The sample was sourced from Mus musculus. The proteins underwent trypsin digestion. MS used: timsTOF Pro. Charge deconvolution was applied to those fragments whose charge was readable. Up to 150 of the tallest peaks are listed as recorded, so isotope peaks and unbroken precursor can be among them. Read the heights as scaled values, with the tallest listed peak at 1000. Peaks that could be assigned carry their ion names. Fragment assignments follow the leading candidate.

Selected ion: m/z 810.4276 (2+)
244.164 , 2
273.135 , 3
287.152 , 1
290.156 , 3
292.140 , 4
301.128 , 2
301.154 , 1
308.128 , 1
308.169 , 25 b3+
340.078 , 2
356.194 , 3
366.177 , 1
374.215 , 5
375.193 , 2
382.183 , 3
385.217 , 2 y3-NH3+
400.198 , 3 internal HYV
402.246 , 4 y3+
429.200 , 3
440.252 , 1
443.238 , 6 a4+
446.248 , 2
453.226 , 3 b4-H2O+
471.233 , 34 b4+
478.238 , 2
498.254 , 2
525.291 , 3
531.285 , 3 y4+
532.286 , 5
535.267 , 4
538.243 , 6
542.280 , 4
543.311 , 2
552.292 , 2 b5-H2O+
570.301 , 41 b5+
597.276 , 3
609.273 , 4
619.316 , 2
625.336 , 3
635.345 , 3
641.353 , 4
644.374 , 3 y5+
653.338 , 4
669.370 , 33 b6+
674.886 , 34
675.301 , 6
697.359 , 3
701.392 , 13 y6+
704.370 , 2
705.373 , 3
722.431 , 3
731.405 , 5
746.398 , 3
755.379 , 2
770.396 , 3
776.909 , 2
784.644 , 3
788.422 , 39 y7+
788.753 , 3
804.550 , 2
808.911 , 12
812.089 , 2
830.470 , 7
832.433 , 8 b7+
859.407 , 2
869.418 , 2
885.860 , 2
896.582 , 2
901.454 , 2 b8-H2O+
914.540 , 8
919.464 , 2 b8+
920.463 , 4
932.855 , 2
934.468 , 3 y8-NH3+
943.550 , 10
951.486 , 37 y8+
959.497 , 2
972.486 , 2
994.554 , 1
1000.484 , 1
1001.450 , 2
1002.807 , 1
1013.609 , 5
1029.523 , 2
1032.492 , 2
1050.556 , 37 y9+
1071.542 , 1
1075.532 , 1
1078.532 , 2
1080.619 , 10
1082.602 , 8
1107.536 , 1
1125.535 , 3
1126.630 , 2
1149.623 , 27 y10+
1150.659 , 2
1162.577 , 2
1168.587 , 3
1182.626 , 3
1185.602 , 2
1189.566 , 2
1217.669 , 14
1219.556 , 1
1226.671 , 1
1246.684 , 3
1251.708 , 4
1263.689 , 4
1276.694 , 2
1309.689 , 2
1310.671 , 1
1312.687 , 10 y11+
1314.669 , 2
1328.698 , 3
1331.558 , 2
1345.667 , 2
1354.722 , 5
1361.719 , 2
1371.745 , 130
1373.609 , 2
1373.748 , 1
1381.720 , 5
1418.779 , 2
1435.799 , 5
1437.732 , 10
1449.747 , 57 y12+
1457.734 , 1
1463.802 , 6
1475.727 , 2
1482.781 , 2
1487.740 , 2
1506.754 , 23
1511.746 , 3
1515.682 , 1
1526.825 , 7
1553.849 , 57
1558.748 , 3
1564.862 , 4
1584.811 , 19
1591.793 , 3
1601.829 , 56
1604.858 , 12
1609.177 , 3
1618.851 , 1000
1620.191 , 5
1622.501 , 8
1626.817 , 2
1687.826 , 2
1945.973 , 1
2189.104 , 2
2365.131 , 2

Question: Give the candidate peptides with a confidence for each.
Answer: GLHYVVYSGLENIR (prob. 0.99)

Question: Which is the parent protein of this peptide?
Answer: NmrA-like family domain-containing protein 1 (Nmral1, Q8K2T1), residues 115 to 128.

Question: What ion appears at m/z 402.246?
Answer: The annotation at m/z 402.246 is y3+, which stands for the last 3 residues (NIR), charge 1+.